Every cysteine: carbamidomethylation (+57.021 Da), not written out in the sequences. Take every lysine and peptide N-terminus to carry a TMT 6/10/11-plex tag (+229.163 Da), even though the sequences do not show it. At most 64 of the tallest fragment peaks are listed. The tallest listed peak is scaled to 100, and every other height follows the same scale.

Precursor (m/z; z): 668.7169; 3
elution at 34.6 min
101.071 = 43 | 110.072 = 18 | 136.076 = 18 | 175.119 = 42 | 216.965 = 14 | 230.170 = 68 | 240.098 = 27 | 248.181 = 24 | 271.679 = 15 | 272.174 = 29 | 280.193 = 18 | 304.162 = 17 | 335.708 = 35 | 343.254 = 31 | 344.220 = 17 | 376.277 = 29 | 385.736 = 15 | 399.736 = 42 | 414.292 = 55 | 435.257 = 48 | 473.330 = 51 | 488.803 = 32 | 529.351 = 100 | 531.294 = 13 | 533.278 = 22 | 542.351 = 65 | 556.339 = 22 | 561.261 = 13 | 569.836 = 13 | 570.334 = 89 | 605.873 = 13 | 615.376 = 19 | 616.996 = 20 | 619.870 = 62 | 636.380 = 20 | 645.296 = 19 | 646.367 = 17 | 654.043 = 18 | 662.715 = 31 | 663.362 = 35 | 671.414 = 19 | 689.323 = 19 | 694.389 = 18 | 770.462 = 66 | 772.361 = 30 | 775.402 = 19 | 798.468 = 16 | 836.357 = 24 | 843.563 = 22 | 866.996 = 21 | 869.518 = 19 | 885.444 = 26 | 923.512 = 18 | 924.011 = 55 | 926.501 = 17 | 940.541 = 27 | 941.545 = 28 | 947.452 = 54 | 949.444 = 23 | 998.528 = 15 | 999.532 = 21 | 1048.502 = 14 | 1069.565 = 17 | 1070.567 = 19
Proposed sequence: SSELEGDTITLKPR
Confidence in the match: 0.99
Modifications: only the fixed ones
Share of listed intensity explained: 24%
Cleavages seen: 8 of 13
Protein match: Serine/threonine-protein kinase MARK2 (Mark2, O08679)
Residues: 365-378
Peak assignments:
175.119: y1
230.170: intact tag
272.174: y2
529.351: y7 2+
533.278: b3
615.376: y9 2+
646.367: b4
662.715: precursor-H2O 3+
775.402: b5
843.563: y5
866.996: b12 2+
947.452: b7
1048.502: b8

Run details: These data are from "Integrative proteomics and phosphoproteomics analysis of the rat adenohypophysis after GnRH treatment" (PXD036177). Sampled organism(s): Rattus norvegicus. Recorded for this sample: material: adenohypophysis; multiplexed conditions: negative control and GnRH (gonadorelin) treated. Proteins were subjected to digestion with trypsin. Instrument = Q Exactive HF; fragmentation = HCD.